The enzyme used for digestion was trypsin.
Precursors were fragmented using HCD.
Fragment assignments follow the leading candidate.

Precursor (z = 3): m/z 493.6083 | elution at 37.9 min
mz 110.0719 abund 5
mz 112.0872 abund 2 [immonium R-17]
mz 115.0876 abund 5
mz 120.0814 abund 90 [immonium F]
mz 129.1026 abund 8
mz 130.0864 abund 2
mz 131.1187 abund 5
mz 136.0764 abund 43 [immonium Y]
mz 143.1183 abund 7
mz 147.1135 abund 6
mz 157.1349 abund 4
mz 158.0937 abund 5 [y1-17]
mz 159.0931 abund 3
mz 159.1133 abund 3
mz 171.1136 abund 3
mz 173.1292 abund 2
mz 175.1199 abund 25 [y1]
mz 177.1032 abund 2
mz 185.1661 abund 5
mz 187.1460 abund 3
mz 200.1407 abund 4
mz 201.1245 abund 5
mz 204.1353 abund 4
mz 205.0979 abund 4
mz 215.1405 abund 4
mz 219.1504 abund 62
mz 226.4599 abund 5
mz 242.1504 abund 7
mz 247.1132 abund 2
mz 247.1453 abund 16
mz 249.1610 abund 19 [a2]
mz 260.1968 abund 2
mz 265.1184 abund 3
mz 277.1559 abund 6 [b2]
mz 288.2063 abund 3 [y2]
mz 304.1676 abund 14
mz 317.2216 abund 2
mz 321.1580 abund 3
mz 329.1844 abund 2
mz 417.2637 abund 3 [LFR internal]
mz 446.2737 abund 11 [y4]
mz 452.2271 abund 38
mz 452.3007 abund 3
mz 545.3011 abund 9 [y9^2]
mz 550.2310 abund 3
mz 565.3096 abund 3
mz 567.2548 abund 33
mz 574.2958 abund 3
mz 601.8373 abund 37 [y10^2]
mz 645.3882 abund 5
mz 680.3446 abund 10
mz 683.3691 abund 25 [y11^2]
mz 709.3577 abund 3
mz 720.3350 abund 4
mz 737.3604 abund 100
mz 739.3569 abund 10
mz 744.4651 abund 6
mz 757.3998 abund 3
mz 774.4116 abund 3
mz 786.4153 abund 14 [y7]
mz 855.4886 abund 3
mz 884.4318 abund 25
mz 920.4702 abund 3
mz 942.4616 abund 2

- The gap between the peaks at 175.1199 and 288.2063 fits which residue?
  Taking the difference yields 113.0864, in agreement with leucine or isoleucine (L/I), residue mass 113.0841.

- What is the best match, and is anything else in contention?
  IYLFRPQDSAIR
P(correct): 99%

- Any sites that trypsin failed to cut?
  No site was missed.

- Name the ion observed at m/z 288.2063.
  The ion y2 accounts for m/z 288.2063: the last 2 residues (IR), charge 1+.

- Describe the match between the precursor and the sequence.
  Theory gives m/z 493.6087; the error is then -0.7 ppm.

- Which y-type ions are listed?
  y1, y2, y4, y7, y9, y10 and y11.